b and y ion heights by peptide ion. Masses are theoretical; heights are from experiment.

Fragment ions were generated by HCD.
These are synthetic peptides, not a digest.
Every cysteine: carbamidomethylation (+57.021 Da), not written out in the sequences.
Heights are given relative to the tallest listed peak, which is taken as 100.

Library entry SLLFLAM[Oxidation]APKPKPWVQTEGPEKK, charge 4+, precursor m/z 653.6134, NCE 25
147.113, 2 y1
201.123, 38 b2
275.208, 2 y2
314.207, 15 b3
461.276, 3 b4
501.303, 1 y4
558.325, 1 y5
574.360, 1 b5
607.340, 1 y16³⁺
649.841, 3 y11²⁺
656.352, 3 y17³⁺
680.031, 14 y18³⁺
687.367, 1 y6
717.726, 37 y19³⁺
762.414, 1 y13²⁺
766.749, 78 y20³⁺
788.415, 1 y7
804.443, 100 y21³⁺
863.470, 1 b8
874.988, 2 y15²⁺
910.507, 1 y16²⁺
916.473, 2 y8
984.025, 1 y17²⁺
1019.543, 1 y18²⁺

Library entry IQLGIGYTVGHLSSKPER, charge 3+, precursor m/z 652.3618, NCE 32
175.119, 7 y1
242.150, 46 b2
304.162, 1 y2
355.234, 5 b3
401.214, 12 y3
412.255, 11 b4
477.262, 4 y8²⁺
505.773, 8 y9²⁺
525.340, 2 b5
529.309, 3 y4
555.307, 7 y10²⁺
605.831, 12 y11²⁺
616.341, 3 y5
687.362, 12 y12²⁺
703.373, 15 y6
715.873, 66 y13²⁺
772.415, 23 y14²⁺
800.926, 100 y15²⁺
816.457, 10 y7
857.468, 43 y16²⁺
953.516, 7 y8
1010.538, 17 y9
1109.606, 5 y10
1210.654, 5 y11
1430.739, 2 y13

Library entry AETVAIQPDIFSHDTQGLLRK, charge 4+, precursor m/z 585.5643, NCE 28
147.113, 4 y1
201.087, 11 b2
302.135, 4 b3
401.203, 2 b4
472.240, 6 b5
542.958, 7 y14³⁺
577.817, 3 y10²⁺
585.324, 100 b6
585.644, 43 y15³⁺
623.339, 10 y16³⁺
647.018, 5 y17³⁺
651.352, 5 y11²⁺
707.894, 5 y12²⁺
713.383, 3 b7
713.723, 3 y19³⁺
765.407, 6 y13²⁺
813.934, 48 y14²⁺
877.963, 4 y15²⁺
934.505, 3 y16²⁺
970.023, 8 y17²⁺

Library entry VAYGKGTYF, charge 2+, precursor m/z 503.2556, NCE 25
166.086, 33 y1
171.113, 66 b2
329.150, 6 y2
334.176, 3 b3
339.184, 1 b7²⁺
391.198, 1 b4
418.203, 18 y7²⁺
420.716, 1 b8²⁺
453.721, 2 y8²⁺
487.219, 1 y4
519.293, 1 b5
576.314, 1 b6
615.314, 4 y5
672.335, 28 y6
677.362, 7 b7
835.398, 100 y7
840.425, 13 b8
906.436, 34 y8

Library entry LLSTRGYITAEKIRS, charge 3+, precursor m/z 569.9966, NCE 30
106.050, 7 y1
227.175, 26 b2
252.169, 4 y4²⁺
262.151, 1 y2
316.690, 3 y5²⁺
352.208, 8 y6²⁺
375.235, 9 y3
396.224, 4 b7²⁺
402.732, 17 y7²⁺
452.766, 2 b8²⁺
459.274, 3 y8²⁺
538.809, 2 b10²⁺
628.378, 1 b6
632.373, 18 y5
697.891, 8 y12²⁺
703.410, 21 y6
741.407, 100 y13²⁺
791.441, 16 b7
797.949, 35 y14²⁺
804.457, 24 y7
904.525, 10 b8
917.541, 2 y8
1005.573, 3 b9
1205.652, 2 b11

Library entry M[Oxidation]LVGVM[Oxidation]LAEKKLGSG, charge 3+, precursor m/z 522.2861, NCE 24
163.071, 1 y2
220.093, 1 y3
261.127, 28 b2
295.187, 1 y6²⁺
359.708, 1 y7²⁺
360.195, 23 b3
395.227, 1 y8²⁺
417.217, 1 b4
451.769, 1 y9²⁺
461.272, 1 y5
516.285, 4 b5
525.287, 11 y10²⁺
574.821, 6 y11²⁺
589.367, 2 y6
603.332, 85 y12²⁺
652.866, 100 y13²⁺
663.320, 1 b6
709.408, 10 y14²⁺
718.409, 2 y7
776.404, 1 b7
789.446, 2 y8
902.531, 1 y9

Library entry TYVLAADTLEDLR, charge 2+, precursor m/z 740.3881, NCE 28
175.119, 7 y1
265.118, 100 b2
288.203, 20 y2
364.187, 69 b3
403.230, 7 y3
477.271, 11 b4
502.256, 2 y9²⁺
532.273, 9 y4
548.308, 9 b5
558.798, 2 y10²⁺
608.333, 5 y11²⁺
619.345, 3 b6
645.357, 8 y5
734.372, 2 b7
746.404, 19 y6
835.420, 1 b8
861.431, 40 y7
932.468, 78 y8
1003.505, 98 y9
1116.589, 76 y10
1215.658, 30 y11

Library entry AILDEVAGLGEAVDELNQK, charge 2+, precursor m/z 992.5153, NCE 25
147.113, 3 y1
185.128, 7 b2
275.171, 5 y2
298.213, 3 b3
389.214, 16 y3
413.239, 6 b4
502.298, 8 y4
542.282, 15 b5
631.341, 7 y5
641.350, 22 b6
672.344, 1 y13²⁺
712.388, 20 b7
746.368, 23 y6
769.409, 27 b8
786.399, 1 y15²⁺
843.913, 1 y16²⁺
845.436, 13 y7
882.493, 34 b9
900.455, 6 y17²⁺
916.473, 21 y8
939.515, 7 b10
1045.516, 16 y9
1068.557, 6 b11
1102.537, 100 y10
1139.594, 6 b12
1215.622, 16 y11
1238.663, 6 b13
1272.643, 64 y12
1343.680, 55 y13
1353.690, 3 b14
1442.749, 12 y14
1482.732, 3 b15
1571.791, 4 y15
1595.816, 4 b16
1686.818, 5 y16
1709.859, 1 b17
1837.918, 2 b18

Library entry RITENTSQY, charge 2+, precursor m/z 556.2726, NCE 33
182.081, 97 y1
250.645, 1 b4²⁺
270.192, 15 b2
307.666, 6 b5²⁺
310.140, 21 y2
358.190, 19 b6²⁺
371.240, 24 b3
397.172, 3 y3
401.706, 6 b7²⁺
500.283, 64 b4
614.326, 100 b5
715.373, 87 b6
802.405, 99 b7
930.464, 74 b8

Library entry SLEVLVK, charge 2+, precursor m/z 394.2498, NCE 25
147.113, 25 y1
201.123, 39 b2
246.181, 11 y2
350.734, 5 y6²⁺
458.334, 15 y4
587.376, 100 y5
700.460, 8 y6

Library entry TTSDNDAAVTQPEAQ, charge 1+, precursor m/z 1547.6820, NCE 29
147.076, 3 y1
218.114, 8 y2
347.156, 2 y3
405.162, 1 b4
444.209, 100 y4
519.205, 2 b5
572.267, 21 y5
634.231, 9 b6
673.315, 15 y6
705.269, 8 b7
772.384, 10 y7
776.306, 21 b8
843.421, 6 y8
875.374, 26 b9
914.458, 2 y9
976.422, 10 b10
1104.480, 21 b11
1201.533, 1 b12
1330.576, 2 b13
1401.613, 3 b14

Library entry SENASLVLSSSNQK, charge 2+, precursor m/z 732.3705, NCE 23
147.113, 6 y1
217.082, 16 b2
275.171, 4 y2
331.125, 20 b3
389.214, 12 y3
402.162, 31 b4
476.246, 18 y4
489.194, 14 b5
563.278, 34 y5
602.278, 23 b6
624.333, 8 y12²⁺
650.310, 79 y6
688.854, 1 y13²⁺
701.346, 29 b7
763.394, 100 y7
814.430, 16 b8
862.463, 78 y8
901.463, 7 b9
975.547, 30 y9
988.495, 1 b10
1062.579, 45 y10
1075.527, 1 b11
1133.616, 11 y11
1189.570, 1 b12
1247.659, 9 y12
1317.628, 2 b13